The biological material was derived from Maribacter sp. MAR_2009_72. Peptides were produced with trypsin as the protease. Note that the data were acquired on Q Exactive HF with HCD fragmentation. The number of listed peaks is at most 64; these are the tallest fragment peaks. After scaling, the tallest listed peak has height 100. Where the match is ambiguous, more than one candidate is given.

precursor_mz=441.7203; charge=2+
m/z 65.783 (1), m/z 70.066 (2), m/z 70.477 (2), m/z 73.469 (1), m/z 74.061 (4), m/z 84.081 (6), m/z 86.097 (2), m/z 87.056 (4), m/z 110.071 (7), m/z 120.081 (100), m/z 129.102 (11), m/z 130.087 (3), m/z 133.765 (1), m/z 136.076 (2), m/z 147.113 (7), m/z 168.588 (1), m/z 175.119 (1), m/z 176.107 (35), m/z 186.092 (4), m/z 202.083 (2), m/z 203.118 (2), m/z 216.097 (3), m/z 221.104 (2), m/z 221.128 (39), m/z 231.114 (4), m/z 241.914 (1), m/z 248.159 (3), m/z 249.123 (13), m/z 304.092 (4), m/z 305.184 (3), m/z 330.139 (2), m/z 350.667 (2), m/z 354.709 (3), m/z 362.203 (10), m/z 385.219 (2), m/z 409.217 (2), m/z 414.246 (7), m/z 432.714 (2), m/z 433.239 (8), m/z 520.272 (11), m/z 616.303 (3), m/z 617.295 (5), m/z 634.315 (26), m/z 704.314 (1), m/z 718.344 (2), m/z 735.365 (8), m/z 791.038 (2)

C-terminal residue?
Lysine [K].

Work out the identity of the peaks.
147.113: y1 +K
248.159: y2 +T
305.184: y3 +G
362.203: y4 +G
433.239: y5 +A
520.272: y6 +S
634.315: y7 +N
735.365: y8 +T
249.123: b2 +FT
129.102: y1-H2O
130.087: y1-NH3
616.303: y7-H2O
617.295: y7-NH3
718.344: y8-NH3
231.114: b2-H2O
221.128: a2
432.714: p-H2O 2+
202.083: NS internal
216.097: TN internal
330.139: NSAG internal
74.061: immonium T
84.081: immonium K-NH3
87.056: immonium N
120.081: immonium F

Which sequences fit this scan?
FTNSAGGTK
Confidence: 0.99

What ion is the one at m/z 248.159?
The peak at m/z 248.159 is the ion y2, which here means the last 2 residues (TK), charge 1+.

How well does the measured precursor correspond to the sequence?
+2.0 ppm, based on a calculated m/z of 441.7194.